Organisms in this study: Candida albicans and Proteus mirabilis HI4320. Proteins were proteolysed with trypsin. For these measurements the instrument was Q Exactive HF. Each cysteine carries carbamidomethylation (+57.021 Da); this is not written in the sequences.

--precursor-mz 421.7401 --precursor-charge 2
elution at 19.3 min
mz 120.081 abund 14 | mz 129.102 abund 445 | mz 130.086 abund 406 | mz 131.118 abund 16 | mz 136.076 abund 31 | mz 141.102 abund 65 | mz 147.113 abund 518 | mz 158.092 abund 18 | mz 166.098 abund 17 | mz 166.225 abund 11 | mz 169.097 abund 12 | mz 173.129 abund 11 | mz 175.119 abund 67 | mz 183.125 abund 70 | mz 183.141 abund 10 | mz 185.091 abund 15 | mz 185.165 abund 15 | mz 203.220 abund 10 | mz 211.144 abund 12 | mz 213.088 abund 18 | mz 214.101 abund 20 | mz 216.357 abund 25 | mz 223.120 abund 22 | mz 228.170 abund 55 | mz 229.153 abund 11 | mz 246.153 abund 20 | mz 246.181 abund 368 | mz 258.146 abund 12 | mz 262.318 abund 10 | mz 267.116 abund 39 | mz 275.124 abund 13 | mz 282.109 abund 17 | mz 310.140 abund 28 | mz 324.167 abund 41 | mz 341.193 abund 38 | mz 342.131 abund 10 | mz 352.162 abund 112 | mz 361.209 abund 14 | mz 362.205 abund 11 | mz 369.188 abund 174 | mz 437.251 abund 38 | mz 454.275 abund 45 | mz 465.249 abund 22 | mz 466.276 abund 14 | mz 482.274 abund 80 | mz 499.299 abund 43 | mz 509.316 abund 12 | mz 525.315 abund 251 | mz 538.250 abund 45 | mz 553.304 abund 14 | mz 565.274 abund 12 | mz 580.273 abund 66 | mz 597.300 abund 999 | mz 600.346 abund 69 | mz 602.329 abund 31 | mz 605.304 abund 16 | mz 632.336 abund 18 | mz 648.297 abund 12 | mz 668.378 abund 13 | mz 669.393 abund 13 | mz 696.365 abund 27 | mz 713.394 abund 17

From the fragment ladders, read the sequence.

From precursor m/z 421.7401 and charge 2+, the neutral mass comes to 841.466 Da.

y ions: C-terminus first, starting mass water plus a proton (19.018):
y1 147.113: +128.095 = K
y2 246.181: +99.068 = V
y3 361.209: +115.028 = D
End of the y ladder to MH+: 481.26 = a stretch that the mass alone does not identify

Starting from a proton (1.007), the b series reads from the N-terminus:
b1 183.125: +182.118 = R with the terminal +26.02
b ion 369.188: +186.063 = tentatively W, or A + D, or E + G, order unknown
b ion 482.274: +113.086 = L/I
b ion 597.300: +115.026 = D
b ion 696.365: +99.065 = V
Gap from the last b ion to MH+ - H2O: 128.10 = K

Result: [+26.0157]-R<gap 186.063>LDVK, incomplete where a mass is shown. I and L are not distinguished.

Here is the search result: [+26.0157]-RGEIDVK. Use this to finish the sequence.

GE weighs 186.064, for the gap of 186.063.
Whole peptide: calculated 841.466 Da, measured 841.466.

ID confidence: 90%
Assigned peaks: b5 (597.300), y1 (147.113), y1-H2O (129.102), y1-NH3 (130.086), y2 (246.181), b3 (369.188), b3-NH3 (352.162), b4 (482.274), b1 (183.125), b5-NH3 (580.273), y2-H2O (228.170), a4 (454.275), a3 (341.193), b6 (696.365), b2-NH3 (223.120), b4-NH3 (465.249), y3 (361.209), y2-NH3 (229.153)